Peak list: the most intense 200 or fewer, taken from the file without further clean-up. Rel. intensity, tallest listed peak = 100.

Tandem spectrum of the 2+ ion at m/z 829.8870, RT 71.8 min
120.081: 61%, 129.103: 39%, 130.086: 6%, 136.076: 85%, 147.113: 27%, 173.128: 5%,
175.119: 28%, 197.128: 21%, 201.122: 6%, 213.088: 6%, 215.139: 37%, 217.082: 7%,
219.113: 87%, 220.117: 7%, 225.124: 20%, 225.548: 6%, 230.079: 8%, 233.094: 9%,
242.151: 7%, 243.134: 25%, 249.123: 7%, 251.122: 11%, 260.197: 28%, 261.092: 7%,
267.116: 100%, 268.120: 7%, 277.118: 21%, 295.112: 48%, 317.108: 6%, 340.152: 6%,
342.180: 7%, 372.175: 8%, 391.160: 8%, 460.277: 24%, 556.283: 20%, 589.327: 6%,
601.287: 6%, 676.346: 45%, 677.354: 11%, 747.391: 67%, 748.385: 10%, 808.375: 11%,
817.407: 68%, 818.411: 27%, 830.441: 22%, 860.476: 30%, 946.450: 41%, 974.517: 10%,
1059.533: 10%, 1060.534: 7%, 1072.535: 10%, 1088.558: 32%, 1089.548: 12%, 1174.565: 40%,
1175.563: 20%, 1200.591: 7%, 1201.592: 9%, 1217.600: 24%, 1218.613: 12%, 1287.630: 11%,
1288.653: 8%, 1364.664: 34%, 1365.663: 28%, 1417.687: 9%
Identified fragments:
y1	147.113
y2	260.197
y4	460.277
y6	676.346
y7	747.391
y8	860.476
y9	974.517
y10	1088.558
y11	1217.600
y12	1364.664
b2	295.112
y1-H2O	129.103
y1-NH3	130.086
a2	267.116
internal SE	217.082
internal FE-CO	249.123
internal FE	277.118
internal NNL	342.180
internal FEN	391.160
F immonium	120.081
Y immonium	136.076
a2 13C	268.120
y6 13C	677.354
y11 13C	1218.613
y12 13C	1365.663
What it could be: {"YMFENNLASEAELK": "99%"}
Modified residues: none | Molecular formula: C73H111N17O25S | Matched intensity: 54% | Cleavages seen: 10 of 13 | Precursor neutral mass: 1657.759 Da
Another precursor seems to contribute: EIEIDIEPTDTIDR/2 at m/z 829.91, with y1 175.119, b2 243.134, b3 372.175, y7 817.407, y8 946.450, y9 1059.533, y10 1174.565

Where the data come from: The sample was obtained from Solanum lycopersicum. Sample conditions: strain: Micro-Tom; material: stamens from 10 mm floral buds. Digest: trypsin. For these measurements the instrument was Q Exactive.